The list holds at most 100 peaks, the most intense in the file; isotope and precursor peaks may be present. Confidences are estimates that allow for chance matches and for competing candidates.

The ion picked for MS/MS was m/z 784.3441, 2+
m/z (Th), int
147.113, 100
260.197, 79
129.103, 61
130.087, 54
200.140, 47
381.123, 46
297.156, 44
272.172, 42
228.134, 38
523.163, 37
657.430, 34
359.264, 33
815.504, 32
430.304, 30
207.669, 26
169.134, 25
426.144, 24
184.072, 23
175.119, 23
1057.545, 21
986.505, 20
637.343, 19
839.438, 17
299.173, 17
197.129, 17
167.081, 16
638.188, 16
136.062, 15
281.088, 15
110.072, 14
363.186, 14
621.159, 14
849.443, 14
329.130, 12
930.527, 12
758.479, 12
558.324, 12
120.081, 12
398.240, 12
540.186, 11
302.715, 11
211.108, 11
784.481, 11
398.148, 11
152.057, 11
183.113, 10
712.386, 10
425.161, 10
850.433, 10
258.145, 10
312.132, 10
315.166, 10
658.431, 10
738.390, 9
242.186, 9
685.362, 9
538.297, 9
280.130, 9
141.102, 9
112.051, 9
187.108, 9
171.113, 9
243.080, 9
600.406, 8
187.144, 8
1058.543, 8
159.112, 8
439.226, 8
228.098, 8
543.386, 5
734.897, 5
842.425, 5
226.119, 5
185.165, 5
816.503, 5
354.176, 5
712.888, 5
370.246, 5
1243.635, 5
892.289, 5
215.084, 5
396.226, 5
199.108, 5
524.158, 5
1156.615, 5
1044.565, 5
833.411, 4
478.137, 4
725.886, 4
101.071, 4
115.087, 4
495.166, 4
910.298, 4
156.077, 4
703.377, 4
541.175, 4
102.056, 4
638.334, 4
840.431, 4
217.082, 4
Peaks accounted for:
| m/z | ion |
|---|---|
| 147.113 | y1 +K |
| 260.197 | y2 +I |
| 359.264 | y3 +V |
| 430.304 | y4 +A |
| 543.386 | y5 +L |
| 600.406 | y6 +G |
| 657.430 | y7 +G |
| 758.479 | y8 +T |
| 815.504 | y9 +G |
| 930.527 | y10 +D |
| 1044.565 | y11 +N |
| 243.080 | b2 +[Gln->pyro-Glu]-QM |
| 129.103 | y1-H2O |
| 130.087 | y1-NH3 |
| 242.186 | y2-H2O |
| 426.144 | b4-H3PO4 |
| 540.186 | b5-H3PO4 |
| 215.084 | a2 |
| 228.134 | int(GGL) |
| 299.173 | int(GGLA) |
| 101.071 | imm(Q) |
| 658.431 | y7 iso1 |
| 816.503 | y9 iso1 |
Leading candidate: [Gln->pyro-Glu]-QMS[Phospho]NNDGTGGLAVIK
Match probability: 99%
Molecular formula: C61H103N18O26PS | Calculated mass: 1566.6749 Da | Error: -0.8 ppm | Bonds covered: 12 of 14 | Protein match: non-specific serine/threonine protein kinase (vel, Q7RYQ4) | Protein positions: 76-90 | Species: Neurospora crassa | Residues the ladder does not order: Q1-M2, S3-N4

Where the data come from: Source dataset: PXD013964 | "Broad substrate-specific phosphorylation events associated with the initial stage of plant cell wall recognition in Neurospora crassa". The sample was prepared from Neurospora crassa. Experimental condition: strain: FGSC 2489; genotype: wild type; medium: Vogel's salts, pre-grown on 2% sucrose; treatment: glucomannodextrins; dose: 2 mM; time: 2 minute; extract: IMAC phosphopeptide enrichment. Digestion protease: trypsin. Instrument used: Q Exactive.